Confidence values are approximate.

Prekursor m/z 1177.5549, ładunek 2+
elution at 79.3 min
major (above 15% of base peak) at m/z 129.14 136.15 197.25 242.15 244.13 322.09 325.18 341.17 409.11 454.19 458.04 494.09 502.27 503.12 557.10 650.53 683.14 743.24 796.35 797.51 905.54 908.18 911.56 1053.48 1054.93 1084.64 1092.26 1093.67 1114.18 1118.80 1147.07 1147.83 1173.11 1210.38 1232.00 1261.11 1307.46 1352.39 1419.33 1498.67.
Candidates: {"LQTEEAAIDEETLDPNQYFK": 0.90}
Modified residues: none
Monoisotopic mass: 2353.0962 Da
Mass error: -0.4 ppm
Intensity explained: 27%
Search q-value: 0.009
Source protein: Lysine--tRNA ligase (kars1.S, Q7ZWY9)
Neutral mass: 2353.095 Da
Peak labels: 796.35 is y6; 911.56 is y7; 136.15 is imm(Y); 242.15 is b2; 325.18 is b3-H2O; 1498.67 is y12; 743.24 is b7; 129.14 is y1-H2O; 454.19 is b4-H2O

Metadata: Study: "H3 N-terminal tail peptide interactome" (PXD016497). In terms of species, the sample is from Xenopus laevis. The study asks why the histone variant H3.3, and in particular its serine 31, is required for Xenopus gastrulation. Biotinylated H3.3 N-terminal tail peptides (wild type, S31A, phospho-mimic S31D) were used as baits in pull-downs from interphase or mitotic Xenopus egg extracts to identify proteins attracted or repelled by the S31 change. Experimental condition: material: egg extract; extract: biotinylated H3.3 N-terminal tail peptide pull-down, streptavidin beads. Enzyme used for proteolysis: trypsin. Which instrument and fragmentation? Orbitrap Fusion and HCD. Expect fragment mass errors of up to 0.5 m/z.